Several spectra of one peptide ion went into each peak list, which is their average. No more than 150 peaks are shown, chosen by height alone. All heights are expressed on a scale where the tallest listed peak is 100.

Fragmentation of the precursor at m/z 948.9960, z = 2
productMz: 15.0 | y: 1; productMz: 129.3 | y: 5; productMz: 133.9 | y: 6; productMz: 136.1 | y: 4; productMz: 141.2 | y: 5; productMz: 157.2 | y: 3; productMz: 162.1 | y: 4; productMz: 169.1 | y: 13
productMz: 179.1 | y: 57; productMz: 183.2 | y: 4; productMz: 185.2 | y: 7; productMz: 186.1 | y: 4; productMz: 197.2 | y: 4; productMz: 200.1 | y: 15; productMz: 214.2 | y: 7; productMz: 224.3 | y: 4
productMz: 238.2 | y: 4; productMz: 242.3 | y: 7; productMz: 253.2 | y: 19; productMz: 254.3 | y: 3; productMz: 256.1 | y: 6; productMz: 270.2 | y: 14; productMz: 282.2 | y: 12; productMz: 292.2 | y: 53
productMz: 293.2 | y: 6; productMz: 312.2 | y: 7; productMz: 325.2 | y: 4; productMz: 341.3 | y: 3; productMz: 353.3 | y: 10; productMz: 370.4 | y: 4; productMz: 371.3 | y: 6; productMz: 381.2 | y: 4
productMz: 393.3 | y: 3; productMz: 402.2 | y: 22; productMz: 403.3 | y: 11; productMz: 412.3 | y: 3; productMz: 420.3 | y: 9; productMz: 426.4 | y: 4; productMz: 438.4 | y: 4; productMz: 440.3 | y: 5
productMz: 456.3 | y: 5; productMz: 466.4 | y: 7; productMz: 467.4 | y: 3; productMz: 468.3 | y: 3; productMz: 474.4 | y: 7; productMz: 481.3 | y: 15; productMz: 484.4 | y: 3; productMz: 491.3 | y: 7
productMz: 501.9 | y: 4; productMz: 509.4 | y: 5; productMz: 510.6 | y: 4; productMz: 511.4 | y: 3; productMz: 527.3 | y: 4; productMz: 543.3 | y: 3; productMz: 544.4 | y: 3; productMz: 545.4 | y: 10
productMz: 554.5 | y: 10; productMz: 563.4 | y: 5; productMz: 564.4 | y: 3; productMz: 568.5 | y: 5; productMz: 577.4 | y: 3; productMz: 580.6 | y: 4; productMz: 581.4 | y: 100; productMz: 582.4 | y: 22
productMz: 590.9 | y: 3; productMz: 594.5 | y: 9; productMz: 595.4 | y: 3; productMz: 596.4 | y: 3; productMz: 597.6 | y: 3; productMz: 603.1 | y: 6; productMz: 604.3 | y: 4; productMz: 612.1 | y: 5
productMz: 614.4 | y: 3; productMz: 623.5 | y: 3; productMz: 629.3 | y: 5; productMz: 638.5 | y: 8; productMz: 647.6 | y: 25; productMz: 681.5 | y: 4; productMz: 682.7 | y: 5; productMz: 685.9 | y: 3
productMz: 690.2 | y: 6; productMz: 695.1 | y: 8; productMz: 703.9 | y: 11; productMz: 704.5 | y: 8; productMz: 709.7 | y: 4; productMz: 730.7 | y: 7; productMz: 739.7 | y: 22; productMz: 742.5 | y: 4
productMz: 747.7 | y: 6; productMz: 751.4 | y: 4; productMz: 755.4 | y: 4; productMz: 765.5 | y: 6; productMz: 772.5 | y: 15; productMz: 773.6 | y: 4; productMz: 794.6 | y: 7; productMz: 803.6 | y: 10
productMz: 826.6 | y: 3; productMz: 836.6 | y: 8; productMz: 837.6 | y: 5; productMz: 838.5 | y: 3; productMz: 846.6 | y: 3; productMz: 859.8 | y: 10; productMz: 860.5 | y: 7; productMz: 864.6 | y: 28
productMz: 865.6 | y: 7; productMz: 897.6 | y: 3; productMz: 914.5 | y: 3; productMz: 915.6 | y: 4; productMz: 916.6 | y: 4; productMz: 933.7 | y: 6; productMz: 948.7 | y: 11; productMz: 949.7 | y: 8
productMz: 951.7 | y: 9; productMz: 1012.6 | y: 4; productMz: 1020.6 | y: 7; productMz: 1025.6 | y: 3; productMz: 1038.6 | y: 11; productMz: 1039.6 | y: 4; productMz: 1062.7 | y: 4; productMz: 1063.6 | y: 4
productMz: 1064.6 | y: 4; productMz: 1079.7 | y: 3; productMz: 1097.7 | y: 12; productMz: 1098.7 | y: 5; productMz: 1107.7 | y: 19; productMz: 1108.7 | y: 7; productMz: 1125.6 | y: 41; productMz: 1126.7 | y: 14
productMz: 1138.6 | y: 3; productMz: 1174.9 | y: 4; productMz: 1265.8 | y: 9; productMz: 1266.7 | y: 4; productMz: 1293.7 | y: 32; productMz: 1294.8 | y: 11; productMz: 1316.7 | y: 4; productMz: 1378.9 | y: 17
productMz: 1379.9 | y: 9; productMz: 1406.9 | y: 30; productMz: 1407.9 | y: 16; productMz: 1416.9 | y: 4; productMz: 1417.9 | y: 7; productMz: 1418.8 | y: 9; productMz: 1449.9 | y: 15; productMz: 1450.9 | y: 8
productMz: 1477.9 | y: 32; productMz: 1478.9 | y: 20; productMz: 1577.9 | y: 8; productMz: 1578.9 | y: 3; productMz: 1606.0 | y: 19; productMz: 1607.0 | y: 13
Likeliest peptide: LRPVDPSVSSSPALAQLC(cam)
Posterior probability: 0.99
Modified residues: carbamidomethylation on C18
Monoisotopic mass: 1895.9775 Da
Bonds covered: 13 of 17
Order taken from the database: L1-R2, P3-V4, P6-S7, P12-A13
Annotated peaks: 179.1 [y1 +C(cam)]; 292.2 [y2 +L]; 420.3 [y3 +Q]; 491.3 [y4 +A]; 772.5 [y7 +PAL]; 1316.7 [y13]; 270.2 [b2 +LR]; 466.4 [b4 +PV]; 581.4 [b5 +D]; 765.5 [b7 +PS]; 864.6 [b8 +V]; 951.7 [b9 +S]; 1038.6 [b10 +S]; 1125.6 [b11 +S]; 1293.7 [b13 +PA]; 647.6 [b13²⁺]; 1406.9 [b14 +L]; 703.9 [b14²⁺]; 1477.9 [b15 +A]; 739.7 [b15²⁺]; 1606.0 [b16 +Q]; 803.6 [b16²⁺]; 402.2 [y3-H2O]; 474.4 [y4-NH3]; 755.4 [y7-NH3]; 253.2 [b2-NH3]; 563.4 [b5-H2O]; 846.6 [b8-H2O]; 933.7 [b9-H2O]; 1020.6 [b10-H2O]; 1107.7 [b11-H2O]; 242.3 [a2]; 438.4 [a4]; 836.6 [a8]; 1097.7 [a11]; 1265.8 [a13]; 1378.9 [a14]; 1449.9 [a15]; 1577.9 [a16]; 582.4 [b5 iso1]; 773.6 [y7 iso1]; 865.6 [b8 iso1]; 1039.6 [b10 iso1]; 1126.7 [b11 iso1]; 1294.8 [b13 iso1]; 1407.9 [b14 iso1]; 1478.9 [b15 iso1]; 1607.0 [b16 iso1]

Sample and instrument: Organism: Zea mays. Frag. method: HCD. Fragment m/z values are accurate only to about 0.5.